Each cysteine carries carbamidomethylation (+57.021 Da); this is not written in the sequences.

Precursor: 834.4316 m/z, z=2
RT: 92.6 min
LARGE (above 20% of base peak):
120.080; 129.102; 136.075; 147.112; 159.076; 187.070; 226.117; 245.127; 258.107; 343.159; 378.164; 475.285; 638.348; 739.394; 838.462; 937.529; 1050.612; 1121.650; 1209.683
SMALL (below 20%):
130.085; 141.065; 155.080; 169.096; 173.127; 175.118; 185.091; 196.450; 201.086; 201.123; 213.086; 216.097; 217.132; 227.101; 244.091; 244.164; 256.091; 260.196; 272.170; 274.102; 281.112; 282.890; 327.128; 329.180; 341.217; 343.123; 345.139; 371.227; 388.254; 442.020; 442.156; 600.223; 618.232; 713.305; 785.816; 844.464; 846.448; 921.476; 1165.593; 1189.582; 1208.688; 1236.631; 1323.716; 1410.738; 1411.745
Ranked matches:
- GEASDSALVVTYSQLK: 0.99
Mods: none
Precursor error: +4.4 ppm
From protein: Thiosulfate:glutathione sulfurtransferase-like (si:ch211-161h7.8, A0A671W8U0)
Protein's organism: Sparus aurata
Measured neutral mass: 1666.849 Da
Peptide ends: one end was not made by the enzyme
Fragment ions:
b2+ 187.070
y7+ 838.462
y8+ 937.529
y6+ 739.394
y9+ 1050.612
y1-H2O+ 129.102
b3+ 258.107
imm. Y 136.075
a2+ 159.076
y4+ 475.285
y5+ 638.348
y1+ 147.112
y10+ 1121.650
y11+ 13C 1209.683
y11+ 1208.688
int VT 201.123
y12+ 1323.716
int ASD-H2O 256.091
y1-NH3+ 130.085
int ASD 274.102
int SQ 216.097
b7-H2O+ 600.223
y3-NH3+ 371.227
y2+ 260.196
b4+ 345.139
int VT-CO 173.127
int EA 201.086
b5-H2O+ 442.156
b7+ 618.232
y13+ 13C 1411.745
y3+ 388.254
b4-H2O+ 327.128
int SQL 329.180
b8-H2O+ 713.305
y13+ 1410.738

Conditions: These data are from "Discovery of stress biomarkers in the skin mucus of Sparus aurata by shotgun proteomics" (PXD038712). The sample analysed here came from Sparus aurata. The sample: material: skin mucus; treatment: hypoxia. Protease used: trypsin. Data acquired on Q Exactive.